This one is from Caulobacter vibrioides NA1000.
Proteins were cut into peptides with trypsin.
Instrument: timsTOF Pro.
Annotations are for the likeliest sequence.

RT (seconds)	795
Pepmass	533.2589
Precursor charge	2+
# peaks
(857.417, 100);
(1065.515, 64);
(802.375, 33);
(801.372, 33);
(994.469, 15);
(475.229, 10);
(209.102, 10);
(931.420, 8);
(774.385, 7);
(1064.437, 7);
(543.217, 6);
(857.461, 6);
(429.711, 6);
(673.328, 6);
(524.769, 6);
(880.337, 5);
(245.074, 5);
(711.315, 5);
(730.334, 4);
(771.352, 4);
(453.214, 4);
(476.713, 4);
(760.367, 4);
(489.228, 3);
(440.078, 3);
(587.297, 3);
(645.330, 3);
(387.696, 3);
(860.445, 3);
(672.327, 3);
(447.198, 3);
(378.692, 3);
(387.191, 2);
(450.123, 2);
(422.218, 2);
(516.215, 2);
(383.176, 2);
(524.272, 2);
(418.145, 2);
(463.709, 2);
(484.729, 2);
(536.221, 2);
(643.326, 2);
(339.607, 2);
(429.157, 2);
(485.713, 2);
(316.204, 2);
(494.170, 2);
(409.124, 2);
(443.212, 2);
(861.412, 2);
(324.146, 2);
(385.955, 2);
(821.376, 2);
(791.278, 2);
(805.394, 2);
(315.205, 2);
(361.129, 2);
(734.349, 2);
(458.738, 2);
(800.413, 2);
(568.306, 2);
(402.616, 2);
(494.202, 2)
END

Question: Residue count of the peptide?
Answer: 10 amino acid residues.

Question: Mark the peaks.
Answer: 315.205 -> y3, 475.229 -> y4, 760.367 -> y7, 857.417 -> y8, 994.469 -> y9, 209.102 -> b2, 489.228 -> y9-17(2+), 1065.515 -> precursor, 543.217 -> int. PGEVC(+57.02)

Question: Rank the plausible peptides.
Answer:
1) AHPGEVC(+57.02)PAK: very likely